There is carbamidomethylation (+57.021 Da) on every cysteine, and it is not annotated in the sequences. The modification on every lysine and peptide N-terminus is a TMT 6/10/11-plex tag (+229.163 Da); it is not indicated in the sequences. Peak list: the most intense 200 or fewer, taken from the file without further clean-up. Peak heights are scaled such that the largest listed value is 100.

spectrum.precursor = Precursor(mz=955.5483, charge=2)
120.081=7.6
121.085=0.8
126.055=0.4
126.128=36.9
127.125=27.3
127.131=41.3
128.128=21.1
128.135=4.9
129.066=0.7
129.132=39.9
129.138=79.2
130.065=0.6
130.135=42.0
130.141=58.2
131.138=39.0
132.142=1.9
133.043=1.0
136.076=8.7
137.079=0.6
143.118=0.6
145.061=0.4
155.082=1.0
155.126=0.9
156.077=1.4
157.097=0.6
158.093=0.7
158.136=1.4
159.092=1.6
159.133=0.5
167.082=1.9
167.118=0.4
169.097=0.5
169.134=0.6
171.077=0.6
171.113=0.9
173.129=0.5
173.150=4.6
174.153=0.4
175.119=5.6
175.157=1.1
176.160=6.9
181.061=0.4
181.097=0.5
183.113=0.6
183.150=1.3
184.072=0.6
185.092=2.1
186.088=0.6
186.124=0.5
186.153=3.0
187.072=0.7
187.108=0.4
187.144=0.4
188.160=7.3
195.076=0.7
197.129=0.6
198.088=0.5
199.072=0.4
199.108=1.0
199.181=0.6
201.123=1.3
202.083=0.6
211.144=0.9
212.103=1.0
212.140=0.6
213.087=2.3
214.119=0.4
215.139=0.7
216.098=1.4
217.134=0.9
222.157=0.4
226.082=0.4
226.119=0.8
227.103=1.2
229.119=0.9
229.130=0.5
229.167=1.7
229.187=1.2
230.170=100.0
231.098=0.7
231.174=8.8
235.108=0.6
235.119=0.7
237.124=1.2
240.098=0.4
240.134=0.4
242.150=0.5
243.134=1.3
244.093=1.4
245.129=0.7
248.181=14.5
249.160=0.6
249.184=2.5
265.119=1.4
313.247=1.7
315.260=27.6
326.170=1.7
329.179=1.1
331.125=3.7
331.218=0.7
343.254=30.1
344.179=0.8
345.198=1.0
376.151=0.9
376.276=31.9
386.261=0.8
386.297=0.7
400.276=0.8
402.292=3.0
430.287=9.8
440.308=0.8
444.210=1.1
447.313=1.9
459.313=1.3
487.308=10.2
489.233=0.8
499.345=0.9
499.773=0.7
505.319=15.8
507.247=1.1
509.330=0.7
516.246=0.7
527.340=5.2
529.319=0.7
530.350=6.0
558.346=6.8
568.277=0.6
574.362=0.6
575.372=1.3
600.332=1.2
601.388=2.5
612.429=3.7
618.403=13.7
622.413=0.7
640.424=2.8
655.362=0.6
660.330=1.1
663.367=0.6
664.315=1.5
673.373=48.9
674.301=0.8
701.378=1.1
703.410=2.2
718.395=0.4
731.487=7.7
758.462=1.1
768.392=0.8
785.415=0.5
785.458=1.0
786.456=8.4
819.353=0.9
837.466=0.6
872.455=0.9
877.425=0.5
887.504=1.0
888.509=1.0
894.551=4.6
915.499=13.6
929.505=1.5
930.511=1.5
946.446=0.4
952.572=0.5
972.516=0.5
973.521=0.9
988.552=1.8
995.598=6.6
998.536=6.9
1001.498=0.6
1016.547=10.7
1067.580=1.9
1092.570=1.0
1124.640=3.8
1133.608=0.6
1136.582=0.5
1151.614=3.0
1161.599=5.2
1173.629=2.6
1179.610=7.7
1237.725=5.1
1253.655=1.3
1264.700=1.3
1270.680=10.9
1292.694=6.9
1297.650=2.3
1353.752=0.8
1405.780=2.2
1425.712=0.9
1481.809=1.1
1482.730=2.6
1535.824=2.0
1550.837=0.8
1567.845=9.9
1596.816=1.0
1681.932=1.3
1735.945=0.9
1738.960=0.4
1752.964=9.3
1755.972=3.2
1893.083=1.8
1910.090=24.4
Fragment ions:
mz,ion
376.276,y1 +K
505.319,y2 +E
618.403,y3 +L
731.487,y4 +L
894.551,y5 +Y
995.598,y6 +T
1124.640,y7 +E
1237.725,y8 +I
1567.845,y12
343.254,b1 +L
430.287,b2 +S
487.308,b3 +G
558.346,b4 +A
673.373,b5 +D
786.456,b6 +I
915.499,b7 +E
1016.547,b8 +T
1179.610,b9 +Y
1292.694,b10 +L
1405.780,b11 +L
655.362,b5-H2O
998.536,b8-H2O
1161.599,b9-H2O
315.260,a1
402.292,a2
459.313,a3
530.350,a4
758.462,a6
887.504,a7
988.552,a8
1151.614,a9
1264.700,a10
1910.090,precursor
129.066,GA internal
145.061,SG internal
187.072,AD internal
198.088,SGA-H2O internal
201.123,DI-CO internal
213.087,ET-H2O internal
215.139,IE-CO internal
216.098,SGA internal
229.119,DI internal
231.098,ET internal
237.124,TY-CO internal
243.134,IE internal
244.093,GAD internal
265.119,TY internal
326.170,IET-H2O internal
331.125,SGAD internal
344.179,IET internal
507.247,IETY internal
136.076,immonium Y
230.170,cleaved tag
126.128,tag reporter
127.125,tag reporter
127.131,tag reporter
128.128,tag reporter
128.135,tag reporter
129.132,tag reporter
129.138,tag reporter
130.135,tag reporter
130.141,tag reporter
131.138,tag reporter
132.142,tag reporter M+1
137.079,immonium Y M+1
231.174,cleaved tag M+1
888.509,a7 M+1
Proposed sequence: LSGADIETYLLEK
Certainty: 0.99
Modifications: only the fixed ones
Calculated mass: 1909.0814 Da

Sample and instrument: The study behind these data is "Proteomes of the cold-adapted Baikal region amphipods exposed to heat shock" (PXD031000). Experimental condition: organism: Eulimnogammarus cyaneus; material: whole body; mixed conditions: heat shock (24.6 °C, 24 h), control 6 °C before and after exposition, pooled reference. Protein cleavage by trypsin. Acquired on Q Exactive. Fragment peaks have been charge-reduced to 1+ wherever their charge could be determined.